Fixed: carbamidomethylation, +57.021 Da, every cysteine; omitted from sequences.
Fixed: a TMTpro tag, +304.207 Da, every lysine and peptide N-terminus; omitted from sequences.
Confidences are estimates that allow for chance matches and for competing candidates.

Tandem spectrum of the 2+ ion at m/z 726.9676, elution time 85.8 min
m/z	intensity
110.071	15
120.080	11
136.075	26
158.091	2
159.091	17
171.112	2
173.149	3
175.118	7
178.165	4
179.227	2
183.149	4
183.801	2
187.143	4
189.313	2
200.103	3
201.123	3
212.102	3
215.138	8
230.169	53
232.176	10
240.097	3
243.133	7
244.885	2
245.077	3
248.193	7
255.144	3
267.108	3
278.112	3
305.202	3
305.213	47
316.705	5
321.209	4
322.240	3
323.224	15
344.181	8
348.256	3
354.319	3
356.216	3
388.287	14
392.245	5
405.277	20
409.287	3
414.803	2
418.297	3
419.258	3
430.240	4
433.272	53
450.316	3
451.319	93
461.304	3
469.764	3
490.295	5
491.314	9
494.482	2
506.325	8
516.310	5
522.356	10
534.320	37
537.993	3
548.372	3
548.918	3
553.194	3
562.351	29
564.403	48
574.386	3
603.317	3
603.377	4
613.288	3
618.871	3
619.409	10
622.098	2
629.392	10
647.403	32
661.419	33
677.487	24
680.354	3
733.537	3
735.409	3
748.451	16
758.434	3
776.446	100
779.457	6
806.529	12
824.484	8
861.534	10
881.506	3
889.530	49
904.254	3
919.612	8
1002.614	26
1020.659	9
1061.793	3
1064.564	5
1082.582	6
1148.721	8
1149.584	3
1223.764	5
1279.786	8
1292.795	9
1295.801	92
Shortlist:
  QTLEILK: favoured, 75%
  QTIELLK: outside chance, 20%
Peak annotations (best match):
  187.14 internal TL-CO
  215.14 internal TL
  243.13 internal LE
  305.21 cleaved tag
  344.18 internal TLE
  356.22 internal LEI
  405.28 a1+
  433.27 b1+
  451.32 y1+
  506.33 a2+
  516.31 b2-H2O+
  534.32 b2+
  564.40 y2+
  619.41 a3+
  629.39 b3-H2O+
  647.40 b3+
  677.49 y3+
  748.45 a4+
  758.43 b4-H2O+
  776.45 b4+
  806.53 y4+
  861.53 a5+
  889.53 b5+
  919.61 y5+
  1002.61 b6+
  1020.66 y6+

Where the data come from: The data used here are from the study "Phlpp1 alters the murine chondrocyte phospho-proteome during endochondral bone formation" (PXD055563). The biological material was derived from Mus musculus. The sample: material: chondrocytes; extract: total protein (unenriched); fraction: 10. For digestion, trypsin was used. These spectra were measured on Orbitrap Fusion Lumos.